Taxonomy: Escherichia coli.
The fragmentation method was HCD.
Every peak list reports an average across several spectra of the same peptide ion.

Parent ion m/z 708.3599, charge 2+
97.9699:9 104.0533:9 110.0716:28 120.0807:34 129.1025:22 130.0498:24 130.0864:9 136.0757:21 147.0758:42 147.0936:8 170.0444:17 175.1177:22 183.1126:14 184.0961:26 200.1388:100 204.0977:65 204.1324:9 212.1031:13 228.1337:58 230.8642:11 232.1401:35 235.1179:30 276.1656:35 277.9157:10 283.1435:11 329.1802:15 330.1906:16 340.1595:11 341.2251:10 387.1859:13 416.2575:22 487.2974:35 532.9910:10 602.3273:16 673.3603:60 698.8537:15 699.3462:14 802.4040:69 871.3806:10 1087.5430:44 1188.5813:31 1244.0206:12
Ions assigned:
* 175.12 = y1
* 200.14 = a2
* 228.13 = b2
* 232.14 = y2
* 329.18 = b3
* 387.19 = int TGK(+100.02)
* 416.26 = y4
* 487.30 = y5
* 602.33 = y6
* 673.36 = y7
* 699.35 = prec-18^2+
* 802.40 = y8
* 1087.54 = y10
* 1188.58 = y11
Potential peptides:
* NLTGK(+100.02)EADAALGR - firm
Modifications: succinylation on K5
Elemental formula: C58H98N18O23
Calculated mass: 1414.7052 Da
Matched intensity: 50%
Bond coverage: 9 of 12
Order taken from the database: N1-L2, G4-K5, A10-L11